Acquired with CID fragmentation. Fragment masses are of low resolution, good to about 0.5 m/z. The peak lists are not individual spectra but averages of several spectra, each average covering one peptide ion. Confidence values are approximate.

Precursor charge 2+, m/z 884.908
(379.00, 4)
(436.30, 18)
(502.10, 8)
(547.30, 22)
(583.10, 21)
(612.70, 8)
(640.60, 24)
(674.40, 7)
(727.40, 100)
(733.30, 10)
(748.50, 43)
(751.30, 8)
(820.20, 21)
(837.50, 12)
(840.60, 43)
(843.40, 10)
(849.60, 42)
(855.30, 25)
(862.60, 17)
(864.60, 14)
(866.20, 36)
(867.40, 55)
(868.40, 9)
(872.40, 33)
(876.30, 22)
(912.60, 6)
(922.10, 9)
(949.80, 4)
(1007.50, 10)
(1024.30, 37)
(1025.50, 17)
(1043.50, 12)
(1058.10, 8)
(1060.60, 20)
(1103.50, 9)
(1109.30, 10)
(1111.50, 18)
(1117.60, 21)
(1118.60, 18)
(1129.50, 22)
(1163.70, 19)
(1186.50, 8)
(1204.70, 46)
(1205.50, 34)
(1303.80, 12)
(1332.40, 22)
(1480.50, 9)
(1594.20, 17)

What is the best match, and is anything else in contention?
SWYQSGYGISGFFNR
Match probability: 99%

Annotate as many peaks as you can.
* 436.30 = y(3)
* 547.30 = b(4)-H2O
* 727.40 = y(6)
* 748.50 = y(13)++
* 840.60 = y(7)
* 855.30 = b(7)-NH3
* 872.40 = b(7)
* 912.60 = b(8)-NH3
* 1043.50 = y(9)-NH3
* 1060.60 = y(9)
* 1111.50 = b(10)-H2O
* 1117.60 = y(10)
* 1118.60 = y(10) isotope
* 1129.50 = b(10)
* 1186.50 = b(11)
* 1204.70 = y(11)
* 1205.50 = y(11) isotope

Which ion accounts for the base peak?
Ion: y(6). m/z: 727.40. Corresponds to the last 6 residues (SGFFNR), charge 1+.